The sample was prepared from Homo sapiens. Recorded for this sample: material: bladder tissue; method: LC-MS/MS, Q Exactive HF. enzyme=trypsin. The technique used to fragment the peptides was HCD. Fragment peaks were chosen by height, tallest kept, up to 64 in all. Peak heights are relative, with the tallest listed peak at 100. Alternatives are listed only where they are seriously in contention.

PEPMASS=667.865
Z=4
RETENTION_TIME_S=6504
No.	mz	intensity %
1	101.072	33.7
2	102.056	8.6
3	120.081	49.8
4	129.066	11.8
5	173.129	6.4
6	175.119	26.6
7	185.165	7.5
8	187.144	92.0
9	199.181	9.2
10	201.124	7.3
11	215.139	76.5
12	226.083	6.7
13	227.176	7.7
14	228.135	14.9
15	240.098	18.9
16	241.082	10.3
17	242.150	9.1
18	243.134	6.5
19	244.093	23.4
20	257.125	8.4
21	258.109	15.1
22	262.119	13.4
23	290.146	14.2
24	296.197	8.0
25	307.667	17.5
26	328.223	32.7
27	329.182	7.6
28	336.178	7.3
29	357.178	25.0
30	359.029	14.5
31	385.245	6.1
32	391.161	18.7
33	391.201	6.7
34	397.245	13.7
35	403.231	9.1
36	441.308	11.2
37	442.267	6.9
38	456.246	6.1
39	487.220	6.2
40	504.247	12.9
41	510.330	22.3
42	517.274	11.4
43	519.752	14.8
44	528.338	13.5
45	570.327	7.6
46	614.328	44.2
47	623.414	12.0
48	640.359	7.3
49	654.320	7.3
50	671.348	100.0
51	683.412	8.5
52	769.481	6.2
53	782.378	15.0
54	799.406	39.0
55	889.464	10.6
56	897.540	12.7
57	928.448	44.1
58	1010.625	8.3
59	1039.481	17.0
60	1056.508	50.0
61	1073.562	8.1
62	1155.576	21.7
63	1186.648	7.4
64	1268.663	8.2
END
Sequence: TLILSLQQLFNELVQEQGPNLDR, almost certain
Modifications: none | Bonds covered: 18 of 22 | Protein: Cohesin subunit SA-1 (STAG1, Q8WVM7) | Residues: 922-944 | Protein's organism: Homo sapiens
Peak annotations: y(6) 671.348, a(2) 187.144, b(2) 215.139, y(9) 1056.508, F immonium 120.081, y(5) 614.328, y(8) 928.448, y(7) 799.406, Q immonium 101.072, b(3) 328.223, y(1) 175.119, int(NEL) 357.178, int(NE) 244.093, b(5)-H2O 510.330, y(10) 1155.576, int(QE-H2O) 240.098, int(FNE) 391.161, y(5) 2+ 307.667, y(9)-NH3 1039.481, int(QE) 258.109, y(7)-NH3 782.378, int(VQ) 228.135, y(9)-H2O 2+ 519.752, y(2) 290.146, b(5) 528.338, int(FN) 262.119, int(LFNE) 504.247, b(8) 897.540, b(6)-H2O 623.414, y(4) 517.274, b(4) 441.308, int(LI-CO) 199.181, y(3) 403.231, int(LQ) 242.150, E immonium 102.056, int(QQ) 257.125, b(9) 1010.625, y(11) 1268.663, int(LI) 227.176, int(SLQ) 329.182, y(6)-NH3 654.320, int(LS) 201.124, y(6) 2+ 336.178, int(LSLQ) 442.267, int(NE-H2O) 226.083, y(7)-H2O 2+ 391.201, int(EL) 243.134, int(LS-CO) 173.129, b(7) 769.481, int(NELV) 456.246